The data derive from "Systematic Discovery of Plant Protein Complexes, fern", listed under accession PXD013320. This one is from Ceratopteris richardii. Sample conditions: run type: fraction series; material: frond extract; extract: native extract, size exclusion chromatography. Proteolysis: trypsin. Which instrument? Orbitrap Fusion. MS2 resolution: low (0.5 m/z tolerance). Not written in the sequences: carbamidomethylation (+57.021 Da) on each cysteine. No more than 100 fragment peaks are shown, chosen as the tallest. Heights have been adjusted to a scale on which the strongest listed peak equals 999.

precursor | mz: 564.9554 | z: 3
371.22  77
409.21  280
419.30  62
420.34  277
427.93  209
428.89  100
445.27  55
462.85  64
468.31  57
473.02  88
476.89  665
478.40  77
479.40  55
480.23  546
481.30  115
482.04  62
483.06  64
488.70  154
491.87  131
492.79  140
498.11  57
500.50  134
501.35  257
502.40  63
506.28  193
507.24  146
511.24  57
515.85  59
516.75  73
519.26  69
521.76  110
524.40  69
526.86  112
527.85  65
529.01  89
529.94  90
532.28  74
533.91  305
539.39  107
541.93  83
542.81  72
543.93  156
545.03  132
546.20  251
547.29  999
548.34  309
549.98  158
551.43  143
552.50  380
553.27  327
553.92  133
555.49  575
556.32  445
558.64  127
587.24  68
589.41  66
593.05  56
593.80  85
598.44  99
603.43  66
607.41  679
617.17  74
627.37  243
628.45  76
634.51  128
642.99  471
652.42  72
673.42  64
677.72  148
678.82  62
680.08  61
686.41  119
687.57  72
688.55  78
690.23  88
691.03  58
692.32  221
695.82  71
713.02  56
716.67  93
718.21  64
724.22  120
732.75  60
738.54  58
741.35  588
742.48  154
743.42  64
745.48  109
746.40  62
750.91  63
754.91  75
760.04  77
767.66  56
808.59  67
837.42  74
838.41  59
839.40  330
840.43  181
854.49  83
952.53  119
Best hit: AHPTADVFINFASFR
Confidence in the match: high
Theoretical neutral mass: 1691.8420 Da; Bonds covered: 7 of 14; Taxon: Ceratopteris richardii; Order not fixed by the main ion series: A1-V7, F14-R15
Fragment ions: 409.21 [y3] | 420.34 [b8++] | 427.93 [y7++] | 476.89 [b9++] | 480.23 [y4] | 481.30 [y4 M+1] | 501.35 [y8++] | 533.91 [b10++] | 598.44 [b11-H2O++] | 607.41 [b11++] | 627.37 [y5] | 628.45 [y5 M+1] | 642.99 [b12++] | 686.41 [b13++] | 692.32 [b7] | 741.35 [y6] | 742.48 [y6 M+1] | 839.40 [b8] | 840.43 [b8 M+1] | 854.49 [y7] | 952.53 [b9]